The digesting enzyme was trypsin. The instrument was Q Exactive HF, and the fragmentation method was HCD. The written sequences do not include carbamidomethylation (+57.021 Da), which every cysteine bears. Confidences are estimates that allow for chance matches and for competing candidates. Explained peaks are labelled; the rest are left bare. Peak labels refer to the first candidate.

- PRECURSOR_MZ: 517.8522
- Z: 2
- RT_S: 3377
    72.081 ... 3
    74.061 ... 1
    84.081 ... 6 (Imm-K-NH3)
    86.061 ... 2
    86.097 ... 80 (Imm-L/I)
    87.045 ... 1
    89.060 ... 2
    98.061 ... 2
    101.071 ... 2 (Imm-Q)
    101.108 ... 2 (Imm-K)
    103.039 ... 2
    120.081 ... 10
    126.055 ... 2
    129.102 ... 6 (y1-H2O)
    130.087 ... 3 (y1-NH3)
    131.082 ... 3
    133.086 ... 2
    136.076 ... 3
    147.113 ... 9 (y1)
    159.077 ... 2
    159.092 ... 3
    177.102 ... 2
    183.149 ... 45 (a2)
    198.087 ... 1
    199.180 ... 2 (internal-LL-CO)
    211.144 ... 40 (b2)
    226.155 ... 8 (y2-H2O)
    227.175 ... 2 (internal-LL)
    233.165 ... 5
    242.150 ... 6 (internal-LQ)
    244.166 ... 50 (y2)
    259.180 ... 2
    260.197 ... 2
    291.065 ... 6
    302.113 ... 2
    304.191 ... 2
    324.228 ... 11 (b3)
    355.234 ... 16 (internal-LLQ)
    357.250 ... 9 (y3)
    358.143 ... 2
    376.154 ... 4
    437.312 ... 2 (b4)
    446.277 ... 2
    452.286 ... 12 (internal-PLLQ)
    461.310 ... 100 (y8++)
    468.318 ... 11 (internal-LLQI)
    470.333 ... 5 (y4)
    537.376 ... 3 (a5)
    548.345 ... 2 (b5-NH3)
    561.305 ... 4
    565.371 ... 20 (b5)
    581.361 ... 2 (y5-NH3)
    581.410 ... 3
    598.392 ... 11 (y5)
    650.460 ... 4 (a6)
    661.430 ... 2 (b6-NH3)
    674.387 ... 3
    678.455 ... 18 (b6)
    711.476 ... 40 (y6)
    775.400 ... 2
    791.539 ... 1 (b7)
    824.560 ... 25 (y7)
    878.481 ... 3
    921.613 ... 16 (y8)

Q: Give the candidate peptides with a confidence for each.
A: IPLLQILPK (99%)

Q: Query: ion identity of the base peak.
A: At m/z 461.310 the ion is y8++, which denotes the last 8 residues (PLLQILPK), charge 2+.

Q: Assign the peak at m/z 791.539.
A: m/z 791.539 is b7: the first 7 residues (IPLLQIL), charge 1+.

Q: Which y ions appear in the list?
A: y1, y2, y3, y4, y5, y6, y7 and y8.

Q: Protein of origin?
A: DNA topoisomerase 4 subunit A (parC, P73077), residues 676 to 684.